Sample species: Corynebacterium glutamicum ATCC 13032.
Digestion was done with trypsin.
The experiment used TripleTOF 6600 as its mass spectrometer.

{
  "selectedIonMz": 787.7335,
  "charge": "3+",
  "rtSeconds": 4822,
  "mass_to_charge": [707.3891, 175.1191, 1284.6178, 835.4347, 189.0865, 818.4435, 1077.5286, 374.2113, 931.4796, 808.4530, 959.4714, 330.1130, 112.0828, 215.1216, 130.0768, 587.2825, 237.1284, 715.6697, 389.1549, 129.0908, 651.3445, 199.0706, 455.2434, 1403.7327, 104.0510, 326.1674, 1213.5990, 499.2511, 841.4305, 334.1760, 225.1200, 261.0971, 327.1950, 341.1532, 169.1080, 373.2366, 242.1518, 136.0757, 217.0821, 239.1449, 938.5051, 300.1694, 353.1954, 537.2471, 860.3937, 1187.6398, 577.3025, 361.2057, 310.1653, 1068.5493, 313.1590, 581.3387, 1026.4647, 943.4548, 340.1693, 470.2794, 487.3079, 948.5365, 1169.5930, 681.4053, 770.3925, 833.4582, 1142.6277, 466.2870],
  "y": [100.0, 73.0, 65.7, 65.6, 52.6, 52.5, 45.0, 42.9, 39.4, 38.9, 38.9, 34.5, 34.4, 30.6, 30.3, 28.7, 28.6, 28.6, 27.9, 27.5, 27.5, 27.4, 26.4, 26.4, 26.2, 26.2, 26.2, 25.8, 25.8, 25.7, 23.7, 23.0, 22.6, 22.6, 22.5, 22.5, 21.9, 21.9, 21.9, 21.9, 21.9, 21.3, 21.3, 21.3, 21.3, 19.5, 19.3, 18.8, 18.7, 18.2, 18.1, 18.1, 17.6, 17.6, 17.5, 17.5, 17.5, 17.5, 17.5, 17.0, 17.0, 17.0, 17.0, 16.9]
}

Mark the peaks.
175.1191,y1
374.2113,y3
487.3079,y4
707.3891,y6
835.4347,y7
948.5365,y8
217.0821,b2
860.3937,b7
959.4714,b8
1169.5930,b10
1284.6178,b11
470.2794,y4-NH3
199.0706,b2-H2O
330.1130,b3-H2O
189.0865,a2
334.1760,GYL internal
104.0510,imm(M)
136.0757,imm(Y)

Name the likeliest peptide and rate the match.
DTMEQVRVPLDELQGYLAQR
Match probability: 99%
Lower-ranked matches: none

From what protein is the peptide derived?
Glycine--tRNA ligase (glyQS, Q8NNC6), residues 438 to 457.